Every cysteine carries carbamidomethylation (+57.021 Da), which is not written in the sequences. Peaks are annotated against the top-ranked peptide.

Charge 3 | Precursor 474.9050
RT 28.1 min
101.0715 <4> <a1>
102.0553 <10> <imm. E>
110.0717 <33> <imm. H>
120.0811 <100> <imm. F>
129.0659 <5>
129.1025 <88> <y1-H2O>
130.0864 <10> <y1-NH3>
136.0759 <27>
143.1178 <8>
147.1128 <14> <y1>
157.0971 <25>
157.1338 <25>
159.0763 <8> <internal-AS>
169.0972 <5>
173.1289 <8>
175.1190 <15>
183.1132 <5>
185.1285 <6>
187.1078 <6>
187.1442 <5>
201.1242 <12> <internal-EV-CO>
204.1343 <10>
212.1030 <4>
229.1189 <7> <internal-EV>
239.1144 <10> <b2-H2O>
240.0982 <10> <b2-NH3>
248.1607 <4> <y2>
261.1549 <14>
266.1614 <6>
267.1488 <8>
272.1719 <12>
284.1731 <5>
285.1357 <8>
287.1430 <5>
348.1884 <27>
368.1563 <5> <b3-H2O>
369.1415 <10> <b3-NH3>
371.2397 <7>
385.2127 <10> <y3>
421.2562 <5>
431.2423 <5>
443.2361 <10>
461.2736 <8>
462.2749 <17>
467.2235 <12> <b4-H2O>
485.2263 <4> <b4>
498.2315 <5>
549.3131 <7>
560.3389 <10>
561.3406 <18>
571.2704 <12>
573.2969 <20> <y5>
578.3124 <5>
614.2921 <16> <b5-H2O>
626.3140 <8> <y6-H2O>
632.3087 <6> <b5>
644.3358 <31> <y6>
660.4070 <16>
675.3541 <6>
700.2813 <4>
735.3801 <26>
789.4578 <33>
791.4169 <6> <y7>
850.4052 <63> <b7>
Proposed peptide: QQEVFFASTHTK
Estimated confidence: 99%
Also possible: none
Cleavages seen: 7 of 11
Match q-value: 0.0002
Protein: Ribosome-associated protein STM1 (STM1, A0A1D8PK71)
Position in protein: 188-199
Protein's organism: Candida albicans
Order not fixed by the main ion series: Q1-V4, S8-T9

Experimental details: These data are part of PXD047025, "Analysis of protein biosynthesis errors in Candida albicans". The sample derives from Candida albicans. The sample: strain: T0; genotype: wild type; material: cells; medium: YPD; time: exponential phase (OD 1.0-1.5). Cleavage enzyme: trypsin. Acquisition was done on Q Exactive.